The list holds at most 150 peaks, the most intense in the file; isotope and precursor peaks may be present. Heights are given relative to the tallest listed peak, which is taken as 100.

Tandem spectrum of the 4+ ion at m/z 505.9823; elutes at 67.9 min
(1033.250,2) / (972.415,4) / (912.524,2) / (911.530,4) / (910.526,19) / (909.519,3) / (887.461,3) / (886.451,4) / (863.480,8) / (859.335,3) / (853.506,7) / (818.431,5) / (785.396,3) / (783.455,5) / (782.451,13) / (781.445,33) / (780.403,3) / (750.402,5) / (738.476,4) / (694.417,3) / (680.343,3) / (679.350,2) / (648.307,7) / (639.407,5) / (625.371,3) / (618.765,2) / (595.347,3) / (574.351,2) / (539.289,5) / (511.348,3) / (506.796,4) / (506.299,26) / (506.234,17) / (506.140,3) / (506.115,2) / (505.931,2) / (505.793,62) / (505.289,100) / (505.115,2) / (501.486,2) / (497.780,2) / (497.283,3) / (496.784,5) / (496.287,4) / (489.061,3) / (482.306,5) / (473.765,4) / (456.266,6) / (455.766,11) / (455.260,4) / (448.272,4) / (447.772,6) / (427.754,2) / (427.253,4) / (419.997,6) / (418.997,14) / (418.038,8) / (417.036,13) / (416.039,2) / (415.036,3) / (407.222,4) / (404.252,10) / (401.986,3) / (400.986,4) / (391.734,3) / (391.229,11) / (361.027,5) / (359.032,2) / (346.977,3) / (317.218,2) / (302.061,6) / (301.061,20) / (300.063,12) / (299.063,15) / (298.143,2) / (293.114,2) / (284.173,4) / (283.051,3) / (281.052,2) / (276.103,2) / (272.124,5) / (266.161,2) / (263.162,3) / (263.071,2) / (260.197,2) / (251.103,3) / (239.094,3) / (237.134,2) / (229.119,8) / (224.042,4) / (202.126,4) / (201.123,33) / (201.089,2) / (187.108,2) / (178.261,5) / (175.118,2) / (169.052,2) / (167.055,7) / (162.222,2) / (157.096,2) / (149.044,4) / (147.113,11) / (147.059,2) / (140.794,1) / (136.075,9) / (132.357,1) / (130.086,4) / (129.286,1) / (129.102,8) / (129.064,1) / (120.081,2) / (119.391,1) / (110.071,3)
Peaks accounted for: 147.11 y1 +K; 284.17 y2 +H; 482.31 y4 +VV; 785.40 y6 +C[+71.0371]E; 886.45 y7 +T; 859.34 b7; 972.42 b8 +L; 618.77 b10++ +YT; 129.10 y1-H2O; 130.09 y1-NH3; 266.16 y2-H2O; 201.09 a2; 501.49 parent-H2O++++; 110.07 immonium H; 136.08 immonium Y; 887.46 y7 isotope
Leading candidate: [+42.0106]-ADYESHNLYTC[+71.0371]EVVHK
Confidence in the match: 0.35
Alternatives: something else, 0.65
Precursor neutral mass: 2019.900 Da

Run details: Conditions of this sample: organism: Saccharomyces cerevisiae. Digestion: trypsin. The method of fragmentation was HCD.